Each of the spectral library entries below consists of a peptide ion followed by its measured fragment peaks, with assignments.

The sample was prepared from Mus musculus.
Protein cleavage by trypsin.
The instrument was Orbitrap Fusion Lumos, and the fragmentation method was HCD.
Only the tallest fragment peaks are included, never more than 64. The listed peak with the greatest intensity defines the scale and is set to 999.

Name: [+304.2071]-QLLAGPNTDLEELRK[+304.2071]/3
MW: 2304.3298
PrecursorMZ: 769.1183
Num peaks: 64
110.071 166
120.081 74
136.076 107
175.119 124
178.253 84
178.263 776
210.025 193
230.170 363
305.214 306 cleaved tag
323.225 588
360.757 153 y3²⁺
366.094 96
384.104 144
388.288 191
405.278 173 a1
433.273 774 b1
447.256 77
451.321 529 y1
518.362 110 a2
527.188 306
546.352 730 b2
550.388 95
590.396 95 y2-NH3
606.380 110
631.452 113 a3
656.352 127
659.378 84
659.441 604 b3
668.393 79
703.479 98 y3-NH3
720.502 98 y3
730.480 536 b4
741.450 78
759.928 126 y10²⁺
763.116 78 prec-H2O³⁺
777.391 91
787.506 246 b5
788.438 349 y11²⁺
823.955 394 y12²⁺
832.525 93 y4-NH3
849.548 79 y4
880.496 216 y13²⁺
935.558 95
937.031 437 y14²⁺
978.588 82 y5
1038.586 109
1066.099 122
1073.104 559
1074.611 666
1075.114 999
1091.680 187 y6
1093.569 75
1206.696 102 y7
1214.667 185 b9
1418.742 86
1489.782 86
1518.840 234 y10
1575.865 502 y11
1646.905 310 y12
1759.984 140 y13
1873.090 85 y14
1991.082 97
1993.096 79
1997.103 87
Confidence: 99%

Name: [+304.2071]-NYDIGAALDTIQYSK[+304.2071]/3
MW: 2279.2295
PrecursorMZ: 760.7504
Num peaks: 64
120.081 104
157.133 85
159.091 109
169.133 97
175.119 104
178.256 235
178.266 203
181.097 95
187.144 87
190.053 550
197.128 144
200.103 76 int. GAA
217.082 153 int. DT
230.170 248
242.150 94 int. IQ
245.096 150
273.090 81
305.215 191 cleaved tag
310.213 110
312.155 179 int. LDT-H2O
328.132 83
330.165 73 int. LDT
337.089 432
346.144 111
349.178 94
383.194 77
388.288 145
395.228 94
405.720 296
406.237 76 y4-H2O²⁺
419.258 104 b1
423.297 90
434.231 857
451.320 999 y1
469.750 662
505.268 308
538.353 899 y2
564.404 380
575.289 75
582.322 105 b2
677.488 425
697.348 735 b3
701.416 778 y3
726.371 73
735.331 117
790.574 375
810.433 442 b4
811.460 154 y4-H2O
812.449 258 y4-NH3
816.432 79
829.476 473 y4
848.415 106
867.454 497 b5
910.497 76 a6
938.491 598 b6
942.563 73 y5
986.693 455
1009.530 843 b7
1062.556 106
1122.614 108 b8
1184.793 110
1237.639 168 b9
1320.677 182 b10-H2O
1338.690 94 b10
Confidence: 99%

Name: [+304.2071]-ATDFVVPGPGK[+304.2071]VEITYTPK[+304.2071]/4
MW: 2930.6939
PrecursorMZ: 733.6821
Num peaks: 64
120.081 155 F immonium
136.076 45 Y immonium
155.082 47 int. PG
178.257 96
178.267 33
198.087 30
230.171 90
269.125 32
274.690 157 y2²⁺
294.195 50
305.215 93 cleaved tag
329.733 31
371.233 79
376.252 100 b1
388.288 112
406.770 45
420.768 111
451.321 275 y1
471.291 41
477.300 52 b2
485.289 138
527.834 54
538.291 61
541.831 90
547.373 49
548.374 988 y2
580.363 44
583.351 85
587.385 35 int. PGK[+304.2071]
592.326 598 b3
649.421 174 y3
659.890 30
665.732 147 y13³⁺
683.932 94
711.399 79 a4
715.409 34
738.395 45
739.396 999 b4
741.459 79 int. PGPGK[+304.2071]
780.479 38
810.469 139 a5
812.481 98 y4
815.498 37 int. PGK[+304.2071]VE
837.466 33
838.464 972 b5
840.527 45 int. PGPGK[+304.2071]V
872.523 38 y10²⁺
909.537 51 a6
913.534 127 y5
918.527 48
921.057 63 y11²⁺
937.534 447 b6
949.568 47 y12²⁺
969.569 80
989.088 34 y13-H2O²⁺
989.592 50 y13-H2O²⁺+i
998.094 342 y13²⁺
1026.622 46 y6
1082.655 66
1165.697 38
1183.701 40
1346.762 30
1447.816 57
1836.033 29
Confidence: 99%

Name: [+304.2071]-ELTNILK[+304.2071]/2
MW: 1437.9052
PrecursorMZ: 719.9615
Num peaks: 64
110.071 138
120.081 126
136.076 46
147.113 67
175.119 66
175.156 34
178.254 47
178.264 128
185.092 82
210.025 33
213.087 185
230.170 461
232.177 43
248.194 37
294.182 34
305.214 294 cleaved tag
323.225 100
329.183 47 int. LTN
360.156 38
388.288 142
404.283 49
406.262 102 a1
418.298 34
422.240 88
434.257 482 b1
442.267 33 int. LTNI
451.320 693 y1
516.347 40
519.346 47 a2
533.326 39
534.358 38
537.269 43
547.341 244 b2
564.405 467 y2
604.361 40
610.352 70
636.337 43
647.412 32
648.389 171 b3
677.489 159 y3
710.956 64 prec-H2O²⁺
711.450 109 prec-NH3²⁺
734.440 52 a4
744.424 61 b4-H2O
762.433 534 b4
763.425 59
791.532 203 y4
806.441 32
831.483 34
847.521 135 a5
874.534 40
875.517 560 b5
892.579 176 y5
907.488 33
988.602 359 b6
1005.664 199 y6
1006.614 35
1134.711 75
1209.752 166
1263.778 66
1264.770 126
1278.784 159
1281.790 999
1309.782 32
Confidence: 95%

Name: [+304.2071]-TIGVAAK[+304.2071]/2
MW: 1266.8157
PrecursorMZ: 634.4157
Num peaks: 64
110.071 244
120.081 104
136.075 142
173.149 82
175.119 213
176.160 63
178.053 112
178.123 64
178.259 680
210.025 181
230.170 675
232.177 120
240.134 64
248.194 70
305.215 410 cleaved tag
323.224 248
335.203 68
347.102 71
348.258 62
365.227 74
378.267 100 a1
381.214 70
388.289 153
406.262 569 b1
433.729 165
440.283 105
450.317 67
451.320 800 y1
466.598 79
501.335 71 b2-H2O
519.348 345 b2
522.357 428 y2
532.339 74
532.800 180
533.324 79
552.371 140
576.366 318 b3
580.366 106
581.960 73
593.396 555 y3
601.331 172
625.407 135 prec-H2O²⁺
625.891 176
647.445 152 a4
651.401 73
675.437 602 b4
692.464 137 y4
746.474 453 b5
749.484 536 y5
817.512 352 b6
862.574 248 y6
871.516 84
872.393 122
873.543 63
963.619 145
1036.645 61
1038.663 237
1092.668 75
1107.682 458
1108.686 466
1110.698 889
1111.562 99
1111.701 999
1113.709 631
Confidence: 99%

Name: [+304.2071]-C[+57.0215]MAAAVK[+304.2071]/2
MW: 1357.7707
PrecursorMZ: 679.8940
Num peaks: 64
110.071 24
136.050 24
173.150 42
175.119 30
175.156 23
178.166 23
178.256 65
178.266 47
210.025 66
212.021 24
230.170 455
232.177 114
248.194 33
305.215 247 cleaved tag
323.225 55
345.159 25 int. MAAA
374.236 70
388.288 66
437.250 135 a1
451.320 836 y1
461.293 21
465.246 540 b1
505.276 38
550.389 453 y2
568.291 136 a2
596.286 450 b2
621.426 468 y3
634.386 22
639.328 105 a3
647.907 20
654.285 21
667.323 666 b3
670.890 38 prec-H2O²⁺
692.463 400 y4
710.364 93 a4
738.360 809 b4
748.332 21
751.340 26
759.437 20
763.500 284 y5
781.402 89 a5
809.398 999 b5
880.472 80 a6
894.540 245 y6
900.454 21
908.466 671 b6
926.476 54
972.491 25
973.498 26
1044.533 27
1046.535 21
1048.551 22
1054.571 174
1111.597 30
1127.607 47
1129.615 174
1180.628 28
1183.643 30
1184.630 36
1186.644 45
1198.644 612
1200.652 373
1201.653 674
1230.651 20
Confidence: 99%